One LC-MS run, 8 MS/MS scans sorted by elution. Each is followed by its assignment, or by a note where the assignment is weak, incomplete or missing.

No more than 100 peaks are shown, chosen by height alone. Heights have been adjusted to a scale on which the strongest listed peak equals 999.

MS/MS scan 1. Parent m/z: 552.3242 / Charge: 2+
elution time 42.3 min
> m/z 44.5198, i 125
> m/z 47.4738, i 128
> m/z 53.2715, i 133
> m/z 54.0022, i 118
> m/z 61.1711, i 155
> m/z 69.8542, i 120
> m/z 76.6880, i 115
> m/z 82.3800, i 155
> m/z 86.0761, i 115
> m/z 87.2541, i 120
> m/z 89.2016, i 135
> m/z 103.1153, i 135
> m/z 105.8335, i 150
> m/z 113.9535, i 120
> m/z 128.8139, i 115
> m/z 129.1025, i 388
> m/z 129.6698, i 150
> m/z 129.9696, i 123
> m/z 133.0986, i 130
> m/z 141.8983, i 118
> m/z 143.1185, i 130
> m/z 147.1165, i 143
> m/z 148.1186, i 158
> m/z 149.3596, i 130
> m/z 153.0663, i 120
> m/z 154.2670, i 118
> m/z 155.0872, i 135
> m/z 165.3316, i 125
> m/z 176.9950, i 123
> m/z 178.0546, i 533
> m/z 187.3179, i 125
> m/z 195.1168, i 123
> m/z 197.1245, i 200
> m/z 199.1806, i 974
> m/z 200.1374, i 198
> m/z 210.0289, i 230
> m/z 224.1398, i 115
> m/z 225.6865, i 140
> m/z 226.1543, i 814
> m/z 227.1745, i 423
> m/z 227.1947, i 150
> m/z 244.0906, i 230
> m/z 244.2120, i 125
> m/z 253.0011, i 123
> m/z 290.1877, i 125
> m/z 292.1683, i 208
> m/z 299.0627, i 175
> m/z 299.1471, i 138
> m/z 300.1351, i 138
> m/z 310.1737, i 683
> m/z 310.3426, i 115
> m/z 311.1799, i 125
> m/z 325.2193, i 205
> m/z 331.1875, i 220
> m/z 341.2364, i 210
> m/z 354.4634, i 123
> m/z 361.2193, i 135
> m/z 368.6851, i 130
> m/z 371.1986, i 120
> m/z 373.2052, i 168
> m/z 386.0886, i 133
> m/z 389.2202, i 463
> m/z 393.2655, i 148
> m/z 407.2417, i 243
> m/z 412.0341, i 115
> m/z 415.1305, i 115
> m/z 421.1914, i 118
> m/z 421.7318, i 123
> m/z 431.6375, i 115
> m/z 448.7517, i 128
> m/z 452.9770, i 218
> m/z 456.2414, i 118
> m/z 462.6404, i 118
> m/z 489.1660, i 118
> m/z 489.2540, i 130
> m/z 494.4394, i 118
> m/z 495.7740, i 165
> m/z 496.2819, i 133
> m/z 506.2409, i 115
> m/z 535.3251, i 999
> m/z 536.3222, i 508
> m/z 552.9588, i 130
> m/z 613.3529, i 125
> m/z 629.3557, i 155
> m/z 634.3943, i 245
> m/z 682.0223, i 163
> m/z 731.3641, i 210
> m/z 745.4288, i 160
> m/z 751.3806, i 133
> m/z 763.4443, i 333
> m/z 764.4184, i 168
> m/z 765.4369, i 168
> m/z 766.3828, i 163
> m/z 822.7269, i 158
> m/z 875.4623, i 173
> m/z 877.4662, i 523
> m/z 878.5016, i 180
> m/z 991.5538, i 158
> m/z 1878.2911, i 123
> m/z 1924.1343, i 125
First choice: LLNEVPKYK
ID confidence: 0.90
Mods: none
Matched intensity: 28%
Cleavages seen: 5 of 8
Source protein: 40S ribosomal protein S25 (CHLRE_08g382500v5, A8IZ36)
Labelled peaks: y1-H2O 129.1025; a2 199.1806; b2 227.1745; y2 310.1737; y2 13C 311.1799; int. PKY 389.2202; int. LNEV 456.2414; y4 535.3251; y5 634.3943; y6-H2O 745.4288; y6 763.4443; y7 877.4662

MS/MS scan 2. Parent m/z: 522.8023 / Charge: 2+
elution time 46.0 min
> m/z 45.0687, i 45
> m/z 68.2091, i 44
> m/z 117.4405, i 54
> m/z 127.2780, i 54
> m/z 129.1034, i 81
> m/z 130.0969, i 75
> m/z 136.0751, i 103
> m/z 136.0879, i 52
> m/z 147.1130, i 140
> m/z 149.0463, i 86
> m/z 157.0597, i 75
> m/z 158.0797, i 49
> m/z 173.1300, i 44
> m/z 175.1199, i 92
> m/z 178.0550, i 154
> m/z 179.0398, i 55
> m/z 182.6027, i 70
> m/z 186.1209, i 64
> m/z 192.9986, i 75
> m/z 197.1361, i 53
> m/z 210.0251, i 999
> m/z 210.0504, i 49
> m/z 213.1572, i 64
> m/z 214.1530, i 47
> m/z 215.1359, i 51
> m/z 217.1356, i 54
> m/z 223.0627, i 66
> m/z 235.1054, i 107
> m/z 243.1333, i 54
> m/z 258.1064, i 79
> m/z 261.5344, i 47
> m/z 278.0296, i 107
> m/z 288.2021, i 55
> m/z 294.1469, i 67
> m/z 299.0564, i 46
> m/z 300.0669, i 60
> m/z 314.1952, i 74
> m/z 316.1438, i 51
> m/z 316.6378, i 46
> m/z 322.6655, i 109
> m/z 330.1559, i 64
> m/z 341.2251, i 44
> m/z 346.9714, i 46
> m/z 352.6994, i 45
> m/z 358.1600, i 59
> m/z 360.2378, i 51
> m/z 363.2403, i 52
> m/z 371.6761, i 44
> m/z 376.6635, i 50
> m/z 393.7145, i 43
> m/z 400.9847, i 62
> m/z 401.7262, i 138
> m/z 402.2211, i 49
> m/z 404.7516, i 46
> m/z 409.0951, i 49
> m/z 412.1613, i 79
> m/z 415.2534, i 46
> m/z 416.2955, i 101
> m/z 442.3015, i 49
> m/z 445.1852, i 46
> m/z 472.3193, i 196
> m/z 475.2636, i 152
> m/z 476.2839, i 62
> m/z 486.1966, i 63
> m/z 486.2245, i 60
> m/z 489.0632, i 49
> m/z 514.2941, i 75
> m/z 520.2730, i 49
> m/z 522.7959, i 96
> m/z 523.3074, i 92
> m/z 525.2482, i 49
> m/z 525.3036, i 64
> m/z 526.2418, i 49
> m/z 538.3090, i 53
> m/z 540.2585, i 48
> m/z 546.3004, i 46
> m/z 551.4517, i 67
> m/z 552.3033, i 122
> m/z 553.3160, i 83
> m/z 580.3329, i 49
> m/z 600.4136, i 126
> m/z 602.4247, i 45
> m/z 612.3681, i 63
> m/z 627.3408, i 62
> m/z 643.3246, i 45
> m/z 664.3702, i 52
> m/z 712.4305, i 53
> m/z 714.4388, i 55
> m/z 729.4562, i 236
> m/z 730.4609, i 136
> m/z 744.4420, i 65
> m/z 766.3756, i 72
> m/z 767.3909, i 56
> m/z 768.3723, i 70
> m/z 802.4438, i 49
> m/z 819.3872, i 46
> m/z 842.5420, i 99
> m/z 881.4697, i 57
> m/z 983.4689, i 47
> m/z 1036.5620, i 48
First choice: SDLELALRK
ID confidence: 0.80
Labelled peaks: y1 147.1130; b3 316.1438; y3 416.2955; b4 445.1852; p-NH3++ 514.2941; b5-H2O 540.2585; y5 600.4136; y6-NH3 712.4305; y6 729.4562; y6 13C 730.4609; y7 842.5420; b8-NH3 881.4697

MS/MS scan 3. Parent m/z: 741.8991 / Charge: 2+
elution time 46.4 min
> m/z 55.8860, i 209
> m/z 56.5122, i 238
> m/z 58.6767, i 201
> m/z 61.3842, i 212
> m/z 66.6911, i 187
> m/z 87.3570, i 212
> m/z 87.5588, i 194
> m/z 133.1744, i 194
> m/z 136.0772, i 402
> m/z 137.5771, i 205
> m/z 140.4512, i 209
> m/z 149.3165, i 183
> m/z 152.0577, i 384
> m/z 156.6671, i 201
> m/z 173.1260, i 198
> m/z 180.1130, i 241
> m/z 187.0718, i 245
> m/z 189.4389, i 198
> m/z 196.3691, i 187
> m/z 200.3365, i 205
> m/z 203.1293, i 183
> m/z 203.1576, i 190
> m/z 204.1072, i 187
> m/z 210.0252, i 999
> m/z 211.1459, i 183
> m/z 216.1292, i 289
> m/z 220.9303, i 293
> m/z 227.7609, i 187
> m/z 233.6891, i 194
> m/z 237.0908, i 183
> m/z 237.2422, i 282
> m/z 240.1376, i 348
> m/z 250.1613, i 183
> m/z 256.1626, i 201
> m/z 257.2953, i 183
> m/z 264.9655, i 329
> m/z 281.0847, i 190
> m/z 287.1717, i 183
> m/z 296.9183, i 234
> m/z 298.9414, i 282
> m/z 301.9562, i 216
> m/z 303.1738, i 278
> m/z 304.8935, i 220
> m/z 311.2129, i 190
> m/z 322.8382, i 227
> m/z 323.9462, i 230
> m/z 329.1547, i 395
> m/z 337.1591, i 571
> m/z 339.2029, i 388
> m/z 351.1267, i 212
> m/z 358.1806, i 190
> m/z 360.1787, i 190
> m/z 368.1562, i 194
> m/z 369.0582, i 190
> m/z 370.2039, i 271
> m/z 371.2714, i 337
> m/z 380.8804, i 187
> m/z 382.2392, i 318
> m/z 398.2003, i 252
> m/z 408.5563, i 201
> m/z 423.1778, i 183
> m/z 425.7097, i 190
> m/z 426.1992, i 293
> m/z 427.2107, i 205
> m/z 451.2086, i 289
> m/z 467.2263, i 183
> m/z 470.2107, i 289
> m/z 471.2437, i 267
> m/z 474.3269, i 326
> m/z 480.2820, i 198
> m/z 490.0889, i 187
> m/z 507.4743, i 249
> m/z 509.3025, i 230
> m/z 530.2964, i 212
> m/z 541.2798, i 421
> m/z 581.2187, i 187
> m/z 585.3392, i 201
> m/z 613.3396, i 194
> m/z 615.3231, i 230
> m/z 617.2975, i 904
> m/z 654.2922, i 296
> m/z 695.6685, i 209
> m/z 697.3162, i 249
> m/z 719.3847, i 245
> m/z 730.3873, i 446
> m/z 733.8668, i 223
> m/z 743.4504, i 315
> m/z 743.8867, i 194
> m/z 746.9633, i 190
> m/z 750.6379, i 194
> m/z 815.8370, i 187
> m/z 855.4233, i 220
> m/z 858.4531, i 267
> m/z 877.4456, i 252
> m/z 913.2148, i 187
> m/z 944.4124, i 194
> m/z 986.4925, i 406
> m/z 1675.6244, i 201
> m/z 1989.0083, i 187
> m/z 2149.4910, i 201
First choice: VGVLQQQLGEQQR
ID confidence: 0.65
Labelled peaks: b3 256.1626; y2 303.1738; b5-NH3 480.2820; y5 617.2975; y6 730.3873; y7 858.4531; y8 986.4925

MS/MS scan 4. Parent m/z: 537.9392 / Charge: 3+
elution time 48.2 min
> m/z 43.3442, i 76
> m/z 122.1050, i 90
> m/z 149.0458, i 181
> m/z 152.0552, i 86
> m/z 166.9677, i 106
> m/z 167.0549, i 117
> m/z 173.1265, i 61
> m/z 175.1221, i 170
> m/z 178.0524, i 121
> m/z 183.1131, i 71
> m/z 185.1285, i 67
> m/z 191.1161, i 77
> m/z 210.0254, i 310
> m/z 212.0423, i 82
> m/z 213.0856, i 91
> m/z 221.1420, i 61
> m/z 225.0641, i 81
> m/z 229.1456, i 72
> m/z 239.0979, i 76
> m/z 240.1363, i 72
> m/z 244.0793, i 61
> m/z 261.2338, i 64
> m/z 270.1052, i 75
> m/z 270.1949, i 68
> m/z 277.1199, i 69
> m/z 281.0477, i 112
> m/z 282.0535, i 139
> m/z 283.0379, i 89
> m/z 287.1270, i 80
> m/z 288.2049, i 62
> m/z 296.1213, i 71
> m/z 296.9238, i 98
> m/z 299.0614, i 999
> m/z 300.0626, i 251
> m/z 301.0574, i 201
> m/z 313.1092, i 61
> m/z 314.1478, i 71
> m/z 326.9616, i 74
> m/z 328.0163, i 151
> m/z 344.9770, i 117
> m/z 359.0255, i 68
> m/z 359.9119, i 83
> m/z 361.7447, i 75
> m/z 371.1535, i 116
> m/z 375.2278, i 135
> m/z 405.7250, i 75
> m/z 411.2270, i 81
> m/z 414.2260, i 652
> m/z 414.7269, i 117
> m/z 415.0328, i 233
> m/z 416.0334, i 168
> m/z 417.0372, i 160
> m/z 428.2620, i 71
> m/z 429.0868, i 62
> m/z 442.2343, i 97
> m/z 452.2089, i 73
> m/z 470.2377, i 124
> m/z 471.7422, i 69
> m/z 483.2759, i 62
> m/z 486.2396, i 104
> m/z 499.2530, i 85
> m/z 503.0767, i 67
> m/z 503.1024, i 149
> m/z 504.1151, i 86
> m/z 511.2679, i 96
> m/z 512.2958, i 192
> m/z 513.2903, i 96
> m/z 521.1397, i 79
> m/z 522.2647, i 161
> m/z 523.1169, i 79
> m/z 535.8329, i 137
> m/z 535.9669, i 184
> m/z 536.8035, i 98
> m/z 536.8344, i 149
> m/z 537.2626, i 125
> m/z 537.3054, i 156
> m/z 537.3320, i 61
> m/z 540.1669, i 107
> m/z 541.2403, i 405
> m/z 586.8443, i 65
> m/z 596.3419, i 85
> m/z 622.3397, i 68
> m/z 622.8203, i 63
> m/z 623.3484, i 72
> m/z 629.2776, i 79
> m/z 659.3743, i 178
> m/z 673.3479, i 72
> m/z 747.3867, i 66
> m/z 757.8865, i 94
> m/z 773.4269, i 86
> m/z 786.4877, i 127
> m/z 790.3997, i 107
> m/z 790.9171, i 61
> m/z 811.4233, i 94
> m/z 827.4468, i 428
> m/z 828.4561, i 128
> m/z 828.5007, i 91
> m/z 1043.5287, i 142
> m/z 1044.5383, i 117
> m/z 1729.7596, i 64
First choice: VGPDTVTDPAFHVTR
ID confidence: 0.95
Mods: none
Matched intensity: 21%
Cleavages seen: 7 of 14
Source protein: U3 small nucleolar ribonucleoprotein protein IMP3 (CHLRE_03g170750v5, A8IEP3)
Labelled peaks: y1 175.1221; y3 375.2278; y7++ 414.2260; y7++ 13C 414.7269; b5-H2O 452.2089; y8++ 471.7422; y4 512.2958; y9++ 522.2647; y5 659.3743; y7 827.4468; y7 13C 828.4561; y9 1043.5287; y9 13C 1044.5383

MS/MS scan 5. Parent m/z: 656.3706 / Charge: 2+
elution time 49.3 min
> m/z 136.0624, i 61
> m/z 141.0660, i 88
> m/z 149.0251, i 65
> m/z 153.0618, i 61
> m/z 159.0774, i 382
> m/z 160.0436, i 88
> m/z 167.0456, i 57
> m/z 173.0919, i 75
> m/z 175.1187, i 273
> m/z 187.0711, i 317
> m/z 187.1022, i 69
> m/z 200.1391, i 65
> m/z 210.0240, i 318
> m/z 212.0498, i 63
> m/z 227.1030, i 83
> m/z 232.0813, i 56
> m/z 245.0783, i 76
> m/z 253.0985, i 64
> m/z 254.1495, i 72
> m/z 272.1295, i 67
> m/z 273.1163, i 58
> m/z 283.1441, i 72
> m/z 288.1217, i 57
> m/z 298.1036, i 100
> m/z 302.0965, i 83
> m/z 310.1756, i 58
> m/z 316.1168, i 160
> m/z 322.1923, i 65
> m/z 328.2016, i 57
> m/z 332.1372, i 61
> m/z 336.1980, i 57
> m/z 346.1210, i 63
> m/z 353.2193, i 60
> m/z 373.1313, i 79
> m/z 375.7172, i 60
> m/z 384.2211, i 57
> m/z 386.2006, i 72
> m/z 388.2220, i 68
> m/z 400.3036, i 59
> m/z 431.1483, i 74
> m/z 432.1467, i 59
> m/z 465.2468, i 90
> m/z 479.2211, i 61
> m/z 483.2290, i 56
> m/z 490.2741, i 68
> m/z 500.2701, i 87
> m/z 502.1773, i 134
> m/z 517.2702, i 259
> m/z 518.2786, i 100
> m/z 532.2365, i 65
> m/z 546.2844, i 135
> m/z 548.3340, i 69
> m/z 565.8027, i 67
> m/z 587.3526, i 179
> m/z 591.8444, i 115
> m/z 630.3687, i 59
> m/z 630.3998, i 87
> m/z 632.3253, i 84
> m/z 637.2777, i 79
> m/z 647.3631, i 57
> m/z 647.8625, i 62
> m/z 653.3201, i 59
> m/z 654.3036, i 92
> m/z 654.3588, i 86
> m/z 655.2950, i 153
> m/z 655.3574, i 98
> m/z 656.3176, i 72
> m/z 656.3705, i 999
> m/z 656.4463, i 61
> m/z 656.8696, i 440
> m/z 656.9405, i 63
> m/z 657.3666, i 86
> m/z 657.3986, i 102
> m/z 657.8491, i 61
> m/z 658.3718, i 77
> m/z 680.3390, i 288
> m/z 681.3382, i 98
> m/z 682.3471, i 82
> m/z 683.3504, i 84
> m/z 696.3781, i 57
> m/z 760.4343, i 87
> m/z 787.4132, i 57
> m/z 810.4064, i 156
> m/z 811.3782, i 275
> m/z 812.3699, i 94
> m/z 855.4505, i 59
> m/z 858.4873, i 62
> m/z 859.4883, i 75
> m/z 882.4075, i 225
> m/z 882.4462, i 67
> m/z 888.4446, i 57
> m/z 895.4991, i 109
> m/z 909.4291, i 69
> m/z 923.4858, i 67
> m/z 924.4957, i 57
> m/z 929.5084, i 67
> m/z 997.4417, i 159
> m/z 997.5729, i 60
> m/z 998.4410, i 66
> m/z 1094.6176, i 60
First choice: EAPRVEQLLTR
ID confidence: 0.85
Mods: none
Matched intensity: 26%
Cleavages seen: 6 of 10
Source protein: RNA helicase (CHLRE_12g539100v5, A0A2K3D5D3)
Labelled peaks: a2 173.0919; y1 175.1187; y10++ 591.8444; y5 630.3998; p-H2O++ 647.3631; p-NH3++ 647.8625; p++ 656.3705; p++ 13C 656.8696; p++ 13C2 657.3666; b7 810.4064; y7 858.4873; a8 895.4991; b8 923.4858; b8 13C 924.4957; y8-NH3 997.5729; y9-NH3 1094.6176
Probable second peptide in the scan: DAEDAMYNLDR (2+), giving b2 187.0711; b5 502.1773; y4 517.2702; y5 680.3390; y6 811.3782; y7 882.4075; y8 997.4417

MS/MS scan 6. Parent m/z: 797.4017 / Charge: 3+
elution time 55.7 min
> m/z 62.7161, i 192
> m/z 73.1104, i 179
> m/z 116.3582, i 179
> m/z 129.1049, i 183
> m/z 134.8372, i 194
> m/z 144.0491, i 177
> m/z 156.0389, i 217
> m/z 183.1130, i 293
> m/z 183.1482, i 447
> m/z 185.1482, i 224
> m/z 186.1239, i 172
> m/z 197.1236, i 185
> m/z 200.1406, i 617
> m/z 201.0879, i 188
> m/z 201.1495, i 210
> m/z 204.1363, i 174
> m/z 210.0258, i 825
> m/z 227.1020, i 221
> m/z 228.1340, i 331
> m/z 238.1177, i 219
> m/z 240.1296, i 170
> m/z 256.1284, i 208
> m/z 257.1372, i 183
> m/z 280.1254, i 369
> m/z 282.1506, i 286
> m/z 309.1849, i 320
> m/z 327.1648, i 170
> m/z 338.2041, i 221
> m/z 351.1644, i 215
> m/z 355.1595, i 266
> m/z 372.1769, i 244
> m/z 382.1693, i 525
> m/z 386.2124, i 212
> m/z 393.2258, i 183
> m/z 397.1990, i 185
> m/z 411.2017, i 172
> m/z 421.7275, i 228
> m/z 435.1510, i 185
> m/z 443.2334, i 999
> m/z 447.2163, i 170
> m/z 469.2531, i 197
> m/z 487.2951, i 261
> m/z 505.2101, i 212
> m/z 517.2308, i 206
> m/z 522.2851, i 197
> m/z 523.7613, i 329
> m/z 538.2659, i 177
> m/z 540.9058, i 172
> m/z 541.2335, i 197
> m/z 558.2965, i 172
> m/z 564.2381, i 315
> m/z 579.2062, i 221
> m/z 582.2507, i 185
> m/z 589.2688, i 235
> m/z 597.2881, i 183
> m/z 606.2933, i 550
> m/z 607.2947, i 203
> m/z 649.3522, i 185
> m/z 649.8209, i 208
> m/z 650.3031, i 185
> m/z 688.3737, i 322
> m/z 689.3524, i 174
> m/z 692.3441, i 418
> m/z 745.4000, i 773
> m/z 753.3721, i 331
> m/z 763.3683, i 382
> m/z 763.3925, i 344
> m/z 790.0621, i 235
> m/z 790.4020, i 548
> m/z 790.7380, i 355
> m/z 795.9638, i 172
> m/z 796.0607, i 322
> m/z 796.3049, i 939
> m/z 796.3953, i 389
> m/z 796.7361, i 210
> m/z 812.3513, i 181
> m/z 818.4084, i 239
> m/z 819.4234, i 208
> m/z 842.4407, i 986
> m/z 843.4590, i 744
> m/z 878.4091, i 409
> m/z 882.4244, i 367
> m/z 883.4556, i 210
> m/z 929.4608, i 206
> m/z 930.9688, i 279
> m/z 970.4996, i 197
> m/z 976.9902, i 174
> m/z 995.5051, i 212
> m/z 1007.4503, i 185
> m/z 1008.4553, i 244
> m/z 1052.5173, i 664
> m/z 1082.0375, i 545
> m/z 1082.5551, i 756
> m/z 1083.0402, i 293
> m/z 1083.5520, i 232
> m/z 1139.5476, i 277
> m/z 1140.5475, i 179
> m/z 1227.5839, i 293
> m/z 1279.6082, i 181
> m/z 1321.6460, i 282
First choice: NIPLGAEVHNVEFQPGSGGQLAR
ID confidence: 0.80
Labelled peaks: a2 200.1406; b2 228.1340; y9++ 421.7275; y4 487.2951; y7 688.3737; y20+++ 689.3524; y8 745.4000; y9 842.4407; y10 970.4996; y19++ 976.9902; y21++ 1082.0375

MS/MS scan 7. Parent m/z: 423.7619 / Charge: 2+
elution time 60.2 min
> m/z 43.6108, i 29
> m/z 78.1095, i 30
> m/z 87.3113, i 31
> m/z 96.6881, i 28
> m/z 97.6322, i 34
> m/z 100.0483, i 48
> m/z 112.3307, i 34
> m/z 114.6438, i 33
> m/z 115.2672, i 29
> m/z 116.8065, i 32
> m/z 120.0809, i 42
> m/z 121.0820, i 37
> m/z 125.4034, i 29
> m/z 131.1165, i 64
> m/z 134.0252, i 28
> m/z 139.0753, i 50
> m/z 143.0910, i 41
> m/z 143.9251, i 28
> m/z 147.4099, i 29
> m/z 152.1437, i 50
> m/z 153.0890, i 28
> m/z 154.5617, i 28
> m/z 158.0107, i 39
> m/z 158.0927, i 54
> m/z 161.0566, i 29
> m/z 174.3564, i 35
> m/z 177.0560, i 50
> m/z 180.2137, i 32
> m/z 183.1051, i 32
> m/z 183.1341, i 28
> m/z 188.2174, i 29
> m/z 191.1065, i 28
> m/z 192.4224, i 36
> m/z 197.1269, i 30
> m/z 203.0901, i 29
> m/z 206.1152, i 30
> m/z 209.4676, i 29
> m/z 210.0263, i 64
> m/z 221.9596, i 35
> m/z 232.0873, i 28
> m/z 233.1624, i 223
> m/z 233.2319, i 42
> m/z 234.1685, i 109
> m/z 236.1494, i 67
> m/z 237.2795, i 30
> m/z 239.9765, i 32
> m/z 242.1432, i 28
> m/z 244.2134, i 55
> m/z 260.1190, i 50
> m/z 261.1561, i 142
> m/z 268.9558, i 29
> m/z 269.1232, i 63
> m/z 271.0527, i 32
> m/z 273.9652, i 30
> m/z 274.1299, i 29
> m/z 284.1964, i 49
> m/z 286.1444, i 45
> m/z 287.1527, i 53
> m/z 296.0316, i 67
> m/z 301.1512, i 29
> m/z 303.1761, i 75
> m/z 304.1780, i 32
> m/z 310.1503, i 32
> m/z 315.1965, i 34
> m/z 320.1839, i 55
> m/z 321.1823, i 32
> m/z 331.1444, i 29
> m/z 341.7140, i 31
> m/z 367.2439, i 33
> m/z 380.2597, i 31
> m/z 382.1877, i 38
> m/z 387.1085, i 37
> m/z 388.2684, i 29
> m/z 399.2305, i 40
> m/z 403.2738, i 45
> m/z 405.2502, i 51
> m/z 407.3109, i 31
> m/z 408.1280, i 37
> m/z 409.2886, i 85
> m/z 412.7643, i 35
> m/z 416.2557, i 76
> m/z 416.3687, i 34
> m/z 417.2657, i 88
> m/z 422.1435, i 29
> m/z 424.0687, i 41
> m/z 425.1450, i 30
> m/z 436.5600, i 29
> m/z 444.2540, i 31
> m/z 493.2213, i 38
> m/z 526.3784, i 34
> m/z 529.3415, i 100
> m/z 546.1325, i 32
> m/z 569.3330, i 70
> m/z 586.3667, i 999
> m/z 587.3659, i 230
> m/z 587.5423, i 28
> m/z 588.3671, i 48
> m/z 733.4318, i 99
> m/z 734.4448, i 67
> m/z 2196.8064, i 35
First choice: LFGLLQR
ID confidence: 0.85
Mods: none
Matched intensity: 42%
Cleavages seen: 5 of 6
Source protein: Uncharacterized protein (CHLRE_10g442000v5, A0A2K3DAK5)
Labelled peaks: imm F 120.0809; y1-NH3 158.0927; a2 233.1624; b2 261.1561; int. GLL 284.1964; y2-NH3 286.1444; y2 303.1761; y2 13C 304.1780; y3-NH3 399.2305; y3 416.2557; y4 529.3415; y5-NH3 569.3330; y5 586.3667; y5 13C 587.3659; y5 13C2 588.3671; y6 733.4318

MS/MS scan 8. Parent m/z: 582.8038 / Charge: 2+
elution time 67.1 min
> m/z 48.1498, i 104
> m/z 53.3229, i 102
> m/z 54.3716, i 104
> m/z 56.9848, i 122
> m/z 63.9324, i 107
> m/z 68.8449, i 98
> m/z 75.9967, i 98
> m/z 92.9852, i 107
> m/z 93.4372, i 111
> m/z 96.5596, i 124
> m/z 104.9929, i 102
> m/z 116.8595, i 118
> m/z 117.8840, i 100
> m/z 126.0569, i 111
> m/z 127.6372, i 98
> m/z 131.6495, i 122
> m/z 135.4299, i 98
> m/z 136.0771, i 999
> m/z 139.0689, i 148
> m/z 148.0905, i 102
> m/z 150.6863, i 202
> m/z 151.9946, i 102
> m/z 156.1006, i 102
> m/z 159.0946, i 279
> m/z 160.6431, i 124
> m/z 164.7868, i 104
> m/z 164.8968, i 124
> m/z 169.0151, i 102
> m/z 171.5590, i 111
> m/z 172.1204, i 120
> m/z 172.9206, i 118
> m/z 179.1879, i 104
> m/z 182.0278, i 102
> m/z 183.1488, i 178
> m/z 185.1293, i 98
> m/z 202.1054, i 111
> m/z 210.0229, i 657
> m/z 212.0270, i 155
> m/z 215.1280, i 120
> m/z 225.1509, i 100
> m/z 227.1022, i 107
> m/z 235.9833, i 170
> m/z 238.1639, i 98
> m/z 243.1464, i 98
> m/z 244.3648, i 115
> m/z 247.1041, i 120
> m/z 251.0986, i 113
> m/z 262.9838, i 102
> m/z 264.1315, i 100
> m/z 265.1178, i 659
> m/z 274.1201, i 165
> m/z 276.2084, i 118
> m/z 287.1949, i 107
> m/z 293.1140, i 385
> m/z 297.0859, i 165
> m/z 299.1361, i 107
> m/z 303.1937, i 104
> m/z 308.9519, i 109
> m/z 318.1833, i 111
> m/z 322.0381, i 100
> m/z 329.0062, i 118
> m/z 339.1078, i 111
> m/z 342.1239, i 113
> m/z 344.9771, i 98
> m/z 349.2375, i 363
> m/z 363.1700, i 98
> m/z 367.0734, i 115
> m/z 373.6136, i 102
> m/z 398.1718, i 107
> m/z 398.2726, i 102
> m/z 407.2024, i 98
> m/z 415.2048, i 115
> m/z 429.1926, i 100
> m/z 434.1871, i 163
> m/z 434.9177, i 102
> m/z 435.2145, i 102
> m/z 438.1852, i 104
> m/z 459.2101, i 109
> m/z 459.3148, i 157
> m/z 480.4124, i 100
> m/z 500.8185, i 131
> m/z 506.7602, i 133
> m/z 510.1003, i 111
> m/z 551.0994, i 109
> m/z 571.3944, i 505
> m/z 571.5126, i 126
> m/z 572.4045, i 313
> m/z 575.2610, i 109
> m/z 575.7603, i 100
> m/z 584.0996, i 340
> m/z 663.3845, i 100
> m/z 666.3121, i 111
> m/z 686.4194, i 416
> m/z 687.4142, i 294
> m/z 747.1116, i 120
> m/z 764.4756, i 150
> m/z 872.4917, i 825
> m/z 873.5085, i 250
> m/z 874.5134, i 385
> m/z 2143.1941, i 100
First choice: YEWDLLAVR
ID confidence: 0.40
Labelled peaks: imm Y 136.0771; imm W 159.0946; a2 265.1178; b2 293.1140; y5 571.3944; y6 686.4194; y7 872.4917

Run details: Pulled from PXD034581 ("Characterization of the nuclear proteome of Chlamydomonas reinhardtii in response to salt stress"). Species of origin: Chlamydomonas reinhardtii. Sample details: strain: CC-503 cw92 mt+; material: cells; extract: nuclear proteins; medium: TAP medium; time: 24 h. The protein sample was treated with trypsin for digestion. What were the spectra measured on? maXis.